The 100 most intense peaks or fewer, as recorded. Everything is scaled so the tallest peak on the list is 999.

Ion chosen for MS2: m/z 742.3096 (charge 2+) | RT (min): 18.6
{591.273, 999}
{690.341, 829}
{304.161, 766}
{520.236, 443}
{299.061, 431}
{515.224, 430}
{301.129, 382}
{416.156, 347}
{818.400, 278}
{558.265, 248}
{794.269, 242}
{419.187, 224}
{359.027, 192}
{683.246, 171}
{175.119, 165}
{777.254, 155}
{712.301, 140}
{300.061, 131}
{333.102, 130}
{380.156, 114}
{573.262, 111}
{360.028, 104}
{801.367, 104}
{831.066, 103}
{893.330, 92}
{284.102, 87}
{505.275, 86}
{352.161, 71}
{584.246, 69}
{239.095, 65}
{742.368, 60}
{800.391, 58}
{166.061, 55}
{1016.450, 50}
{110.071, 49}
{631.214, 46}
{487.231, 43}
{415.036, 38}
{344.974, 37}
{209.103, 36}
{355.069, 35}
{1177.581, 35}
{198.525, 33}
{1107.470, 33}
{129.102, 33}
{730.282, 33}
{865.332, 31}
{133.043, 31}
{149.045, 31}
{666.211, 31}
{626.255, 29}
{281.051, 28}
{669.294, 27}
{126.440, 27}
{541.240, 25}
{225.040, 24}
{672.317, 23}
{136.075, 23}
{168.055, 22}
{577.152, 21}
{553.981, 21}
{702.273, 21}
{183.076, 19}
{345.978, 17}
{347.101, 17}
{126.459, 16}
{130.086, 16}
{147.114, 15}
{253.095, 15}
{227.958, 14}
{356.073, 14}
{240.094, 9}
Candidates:
* YHDVC(triox)QVATDER (confidence 0.90)
Precursor mass error: +0.1 ppm
Cleavages seen: 10 of 11
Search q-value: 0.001
From protein: Cytochrome P450 55A2 (SMACR_06378, A0A8S8ZM84)
Organism: Sordaria macrospora
Precursor neutral mass: 1482.605 Da
Residues the ladder does not order: Y1-H2
Identified fragments: imm H = 110.071, imm Y = 136.075, y1 = 175.119, HD internal = 253.095, b2 = 301.129, y2 = 304.161, HDV internal = 352.161, b3 = 416.156, y3 = 419.187, a4 = 487.231, b4 = 515.224, y4 = 520.236, y5-H2O = 573.262, y5 = 591.273, b5 = 666.211, y6 = 690.341, b6-NH3 = 777.254, b6 = 794.269, y7-H2O = 800.391, y7-NH3 = 801.367, y7 = 818.400

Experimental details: Sample: Sordaria macrospora. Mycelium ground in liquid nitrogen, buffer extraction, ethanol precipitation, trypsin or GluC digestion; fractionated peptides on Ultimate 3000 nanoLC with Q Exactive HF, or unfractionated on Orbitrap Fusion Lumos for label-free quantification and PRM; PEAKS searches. Recorded for this sample: strain: R19027 (wild type); genotype: wild type; genome: PRJNA391581; material: mycelium; time: 7 days; medium: BMM liquid medium; method: trypsin digestion, pH 8. Digestion protease: trypsin.